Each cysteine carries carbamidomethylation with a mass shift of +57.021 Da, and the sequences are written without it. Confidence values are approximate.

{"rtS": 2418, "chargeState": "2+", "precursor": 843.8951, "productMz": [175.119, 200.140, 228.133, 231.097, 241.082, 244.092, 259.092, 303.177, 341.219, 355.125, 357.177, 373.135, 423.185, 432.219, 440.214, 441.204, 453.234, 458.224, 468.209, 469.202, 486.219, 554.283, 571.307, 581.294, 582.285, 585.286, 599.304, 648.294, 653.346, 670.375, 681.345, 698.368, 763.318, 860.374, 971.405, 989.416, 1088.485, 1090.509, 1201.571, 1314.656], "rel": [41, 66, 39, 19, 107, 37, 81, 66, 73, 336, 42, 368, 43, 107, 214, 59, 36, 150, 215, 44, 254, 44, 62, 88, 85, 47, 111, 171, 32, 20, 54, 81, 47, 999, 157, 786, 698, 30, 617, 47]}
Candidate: Q[+0.9840]ENILVEPDTDEQR (confidence 0.90); else QEN[+0.9840]ILVEPDTDEQR (confidence 0.05)
PTMs: deamidation on Q1
Elemental formula: C69H111N19O30
Calculated monoisotopic mass: 1685.7744 Da
Precursor mass error: +0.7 ppm
Intensity explained: 90%
From protein: DNA replication complex GINS protein SLD5 (GINS4, Q9BRT9)
Location: 179-192
Measured neutral mass: 1685.776 Da
Order taken from the database: Q1-E2, T10-D11
Annotated peaks (top candidate): y1 175.119, internal NI-CO 200.140, internal NI 228.133, a2 231.097, b2-H2O 241.082, internal EN 244.092, b2 259.092, y2 303.177, internal NIL 341.219, b3-H2O 355.125, internal ENI 357.177, b3 373.135, y3 432.219, a4 458.224, b4-H2O 468.209, b4 486.219, a5 571.307, b5-H2O 581.294, b5 599.304, y5 648.294, a6 670.375, b6-NH3 681.345, b6 698.368, y6 763.318, y7 860.374, y8-H2O 971.405, y8 989.416, y9 1088.485, y10 1201.571, y11 1314.656

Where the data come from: The sample analysed here came from Homo sapiens. Proteins were proteolysed with trypsin. Precursors were fragmented using HCD.